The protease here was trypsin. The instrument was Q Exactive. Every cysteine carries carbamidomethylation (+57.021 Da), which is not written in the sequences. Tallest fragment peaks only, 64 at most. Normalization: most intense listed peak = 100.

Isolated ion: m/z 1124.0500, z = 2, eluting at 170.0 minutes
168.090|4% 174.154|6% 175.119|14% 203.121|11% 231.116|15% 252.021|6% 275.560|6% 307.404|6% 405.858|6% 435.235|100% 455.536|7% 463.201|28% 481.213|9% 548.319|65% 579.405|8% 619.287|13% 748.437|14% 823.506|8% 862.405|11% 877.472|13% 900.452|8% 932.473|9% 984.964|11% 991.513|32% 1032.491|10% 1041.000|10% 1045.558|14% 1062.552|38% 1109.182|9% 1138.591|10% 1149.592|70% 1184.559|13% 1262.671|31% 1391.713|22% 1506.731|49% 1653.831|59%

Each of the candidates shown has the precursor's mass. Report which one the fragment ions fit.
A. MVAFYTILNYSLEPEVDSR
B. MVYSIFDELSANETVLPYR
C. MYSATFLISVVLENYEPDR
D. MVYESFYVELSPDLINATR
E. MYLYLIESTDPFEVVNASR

Selected: B, MVYSIFDELSANETVLPYR.

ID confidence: 0.99
Peak annotations: 175.119 (y_1), 435.235 (y_3), 548.319 (y_4), 748.437 (y_6), 877.472 (y_7), 991.513 (y_8), 1062.552 (y_9), 1149.592 (y_10), 1262.671 (y_11), 1391.713 (y_12), 1506.731 (y_13), 1653.831 (y_14), 231.116 (b_2), 481.213 (b_4), 463.201 (b_4-H2O), 203.121 (a_2)